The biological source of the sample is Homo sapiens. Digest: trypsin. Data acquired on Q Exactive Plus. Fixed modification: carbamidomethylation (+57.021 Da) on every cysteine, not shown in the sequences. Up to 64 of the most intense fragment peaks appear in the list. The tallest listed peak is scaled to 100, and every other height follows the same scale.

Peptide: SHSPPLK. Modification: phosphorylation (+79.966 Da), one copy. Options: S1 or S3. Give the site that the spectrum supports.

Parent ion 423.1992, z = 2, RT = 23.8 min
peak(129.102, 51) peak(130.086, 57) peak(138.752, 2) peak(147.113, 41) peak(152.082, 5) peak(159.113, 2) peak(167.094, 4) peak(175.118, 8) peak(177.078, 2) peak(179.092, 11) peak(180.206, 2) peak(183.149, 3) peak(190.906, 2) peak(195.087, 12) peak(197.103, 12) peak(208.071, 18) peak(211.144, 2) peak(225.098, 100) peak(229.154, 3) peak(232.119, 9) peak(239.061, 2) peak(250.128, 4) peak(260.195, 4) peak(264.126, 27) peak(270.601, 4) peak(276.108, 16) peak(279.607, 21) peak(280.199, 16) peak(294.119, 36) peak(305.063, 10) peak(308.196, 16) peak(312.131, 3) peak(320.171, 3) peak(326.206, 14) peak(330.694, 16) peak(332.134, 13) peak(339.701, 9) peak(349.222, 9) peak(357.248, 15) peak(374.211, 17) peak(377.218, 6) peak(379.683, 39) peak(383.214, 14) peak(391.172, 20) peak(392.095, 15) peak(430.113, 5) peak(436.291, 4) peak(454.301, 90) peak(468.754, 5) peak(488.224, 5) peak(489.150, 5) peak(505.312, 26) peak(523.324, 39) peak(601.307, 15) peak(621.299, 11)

The signal assigned to b2 at 225.098, y6++ at 379.683 and y5 at 621.299 is compatible with S3 and not with S1. The modification lies on S3, hence SHS(+79.97)PPLK.

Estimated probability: 99%
Fragment matches: y1-H2O at 129.10, y1-NH3 at 130.09, y1 at 147.11, int PL-CO at 183.15, a2 at 197.10, int PL at 211.14, b2 at 225.10, y2 at 260.20, b3-H3PO4 at 294.12, int HS(+79.97) at 305.06, int PPL at 308.20, y6-H3PO4++ at 330.69, y3 at 357.25, p-H3PO4++ at 374.21, y6++ at 379.68, b4-H3PO4 at 391.17, b3 at 392.10, y4-H2O at 436.29, y4 at 454.30, b5-H3PO4 at 488.22, b4 at 489.15, y5-H3PO4 at 523.32, b6-H3PO4 at 601.31, y5 at 621.30